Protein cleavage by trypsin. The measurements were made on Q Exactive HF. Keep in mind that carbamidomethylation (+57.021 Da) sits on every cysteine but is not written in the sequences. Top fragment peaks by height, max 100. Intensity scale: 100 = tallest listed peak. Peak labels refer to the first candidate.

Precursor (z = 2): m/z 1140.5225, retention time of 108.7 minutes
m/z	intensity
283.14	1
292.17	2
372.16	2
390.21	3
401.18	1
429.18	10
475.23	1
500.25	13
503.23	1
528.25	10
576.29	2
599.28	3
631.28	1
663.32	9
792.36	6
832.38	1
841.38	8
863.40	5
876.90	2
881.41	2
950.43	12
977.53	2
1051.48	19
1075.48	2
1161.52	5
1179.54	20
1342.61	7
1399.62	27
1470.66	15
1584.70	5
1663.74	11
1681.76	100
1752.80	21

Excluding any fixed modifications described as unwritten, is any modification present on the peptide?
Yes, report cyclisation to pyroglutamate on the N-terminus.

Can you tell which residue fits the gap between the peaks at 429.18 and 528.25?
Measured gap 99.07 versus residue mass 99.07: a match to valine (V).

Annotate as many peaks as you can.
y4 at 390.21, y5 at 576.29, y6 at 663.32, y7 at 792.36, y8 at 863.40, y9 at 950.43, y10 at 1051.48, y11 at 1179.54, y12 at 1342.61, y13 at 1399.62, y14 at 1470.66, y15 at 1584.70, y16 at 1681.76, y16^2+ at 841.38, y17 at 1752.80, y17^2+ at 876.90, b3 at 372.16, b4 at 429.18, b5 at 528.25, b6 at 599.28, b9 at 881.41, y16-H2O at 1663.74, y16-H2O^2+ at 832.38, a4 at 401.18, a5 at 500.25, internal-APN at 283.14, internal-PNAGY at 503.23, internal-PNAGYQ at 631.28

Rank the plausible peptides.
[Gln->pyro-Glu]-QPYGVAPNAGYQTSAESWGTGR (99%)